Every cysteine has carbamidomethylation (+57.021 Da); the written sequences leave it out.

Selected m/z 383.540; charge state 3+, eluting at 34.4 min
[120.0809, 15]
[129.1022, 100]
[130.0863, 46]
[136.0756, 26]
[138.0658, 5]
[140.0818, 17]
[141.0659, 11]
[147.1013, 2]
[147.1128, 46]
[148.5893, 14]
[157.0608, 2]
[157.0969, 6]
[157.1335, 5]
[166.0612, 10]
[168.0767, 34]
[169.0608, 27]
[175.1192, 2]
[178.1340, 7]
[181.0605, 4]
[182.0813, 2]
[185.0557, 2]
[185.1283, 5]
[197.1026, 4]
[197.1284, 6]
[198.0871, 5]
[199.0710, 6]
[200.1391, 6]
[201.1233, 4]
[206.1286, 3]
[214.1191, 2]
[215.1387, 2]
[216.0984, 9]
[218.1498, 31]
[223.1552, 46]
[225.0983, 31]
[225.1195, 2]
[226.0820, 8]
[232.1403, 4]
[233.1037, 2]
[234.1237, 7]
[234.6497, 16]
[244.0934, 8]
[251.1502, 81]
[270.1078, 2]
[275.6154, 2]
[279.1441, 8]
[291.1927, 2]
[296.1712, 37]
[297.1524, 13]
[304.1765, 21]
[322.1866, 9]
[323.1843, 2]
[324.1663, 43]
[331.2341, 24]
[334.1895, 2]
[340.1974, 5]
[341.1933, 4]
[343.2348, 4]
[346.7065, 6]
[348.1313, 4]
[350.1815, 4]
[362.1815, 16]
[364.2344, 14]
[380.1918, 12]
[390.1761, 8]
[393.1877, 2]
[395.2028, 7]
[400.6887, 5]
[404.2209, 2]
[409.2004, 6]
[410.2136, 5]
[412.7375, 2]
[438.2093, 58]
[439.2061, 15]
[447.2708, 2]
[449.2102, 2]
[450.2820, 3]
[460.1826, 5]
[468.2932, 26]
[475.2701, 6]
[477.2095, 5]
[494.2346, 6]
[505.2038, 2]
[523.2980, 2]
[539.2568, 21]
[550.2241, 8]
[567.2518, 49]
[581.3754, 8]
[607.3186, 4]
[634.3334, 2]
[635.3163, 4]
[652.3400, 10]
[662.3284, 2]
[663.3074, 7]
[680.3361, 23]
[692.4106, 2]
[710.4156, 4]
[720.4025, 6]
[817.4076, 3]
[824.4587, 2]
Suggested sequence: [-17.0265]-QGGVNELHLAK
Confidence: 0.99
Other candidates: -
PTMs: cyclisation to pyroglutamate on the N-terminus
Formula: C50H81N15O16
Calculated mass: 1147.5986 Da
Explained intensity: 38%
Neutral mass: 1147.598 Da
Stretches of unproven order: Q1-G2
Assignments:
147.1128,y1 +K
218.1498,y2 +A
331.2341,y3 +L
468.2932,y4 +H
234.6497,y4^2
581.3754,y5 +L
291.1927,y5^2
710.4156,y6 +E
824.4587,y7 +N
412.7375,y7^2
169.0608,b2 +[-17.0265]-QG
226.0820,b3 +G
129.1022,y1-H2O
130.0863,y1-NH3
200.1391,y2-H2O
201.1233,y2-NH3
450.2820,y4-H2O
692.4106,y6-H2O
346.7065,y6-H2O^2
404.2209,y7-NH3^2
550.2241,b6-H2O
663.3074,b7-H2O
400.6887,b8-H2O^2
141.0659,a2
198.0871,a3
214.1191,internal GGV
322.1866,internal HLA
362.1815,internal ELH-H2O
364.2344,internal LHL
380.1918,internal ELH
494.2346,internal NELH

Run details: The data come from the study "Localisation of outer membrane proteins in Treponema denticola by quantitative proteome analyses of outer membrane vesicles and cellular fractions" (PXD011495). The sample was taken from Treponema denticola ATCC 35405. The sample: strain: ATCC 35405. Enzyme used for proteolysis: trypsin. MS used: Q Exactive.